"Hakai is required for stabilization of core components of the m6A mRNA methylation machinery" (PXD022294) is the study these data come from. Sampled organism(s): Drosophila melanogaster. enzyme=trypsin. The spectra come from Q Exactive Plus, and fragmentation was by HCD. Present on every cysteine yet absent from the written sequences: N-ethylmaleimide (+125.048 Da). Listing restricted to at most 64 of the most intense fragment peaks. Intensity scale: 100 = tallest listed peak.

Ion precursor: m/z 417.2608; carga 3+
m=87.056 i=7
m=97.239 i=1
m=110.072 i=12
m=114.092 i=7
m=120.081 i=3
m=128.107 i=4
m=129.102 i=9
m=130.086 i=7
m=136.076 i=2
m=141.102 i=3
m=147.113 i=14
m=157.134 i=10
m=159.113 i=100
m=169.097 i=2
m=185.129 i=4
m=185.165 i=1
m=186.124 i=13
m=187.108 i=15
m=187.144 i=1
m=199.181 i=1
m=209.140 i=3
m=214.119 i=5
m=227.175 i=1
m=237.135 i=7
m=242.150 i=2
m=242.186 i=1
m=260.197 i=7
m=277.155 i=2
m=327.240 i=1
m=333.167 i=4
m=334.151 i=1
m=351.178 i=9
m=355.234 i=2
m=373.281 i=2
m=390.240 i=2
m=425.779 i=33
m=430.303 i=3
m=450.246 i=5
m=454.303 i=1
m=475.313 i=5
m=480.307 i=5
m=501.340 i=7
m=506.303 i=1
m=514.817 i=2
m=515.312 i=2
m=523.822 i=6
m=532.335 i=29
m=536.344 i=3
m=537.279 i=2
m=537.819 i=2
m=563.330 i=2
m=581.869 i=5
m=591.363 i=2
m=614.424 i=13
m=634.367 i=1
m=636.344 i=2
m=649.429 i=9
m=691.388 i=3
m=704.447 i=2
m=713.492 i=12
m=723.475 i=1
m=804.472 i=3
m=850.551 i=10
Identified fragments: 147.11 = y1; 260.20 = y2; 373.28 = y3; 187.14 = y3++; 430.30 = y4; 501.34 = y5; 614.42 = y6; 713.49 = y7; 850.55 = y8; 425.78 = y8++; 475.31 = y9++; 532.34 = y10++; 581.87 = y11++; 187.11 = b2; 537.28 = b5; 636.34 = b6; 129.10 = y1-H2O; 130.09 = y1-NH3; 242.19 = y2-H2O; 523.82 = y10-NH3++; 169.10 = b2-H2O; 159.11 = a2; 157.13 = IA-CO internal; 185.13 = IA internal; 186.12 = VN-CO internal; 199.18 = LL-CO internal; 209.14 = VH-CO internal; 214.12 = VN internal; 227.18 = LL internal; 237.14 = VH internal; 242.15 = IAG internal; 351.18 = NVH internal; 355.23 = IAGL internal; 450.25 = VNVH internal; 87.06 = immonium N; 110.07 = immonium H
Likeliest peptide: SVNVHVIAGLLK
Probability: 99%
Mods: none
Monoisotopic mass: 1248.7554 Da
Mass error: +4.1 ppm
Share of listed intensity explained: 83%
Bond coverage: 11 of 11
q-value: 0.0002
Protein match: Rho GTPase-activating protein 68F (RhoGAP68F, Q9VTU3)
Species: Drosophila melanogaster
Precursor neutral mass: 1248.761 Da
Order not fixed by the main ion series: none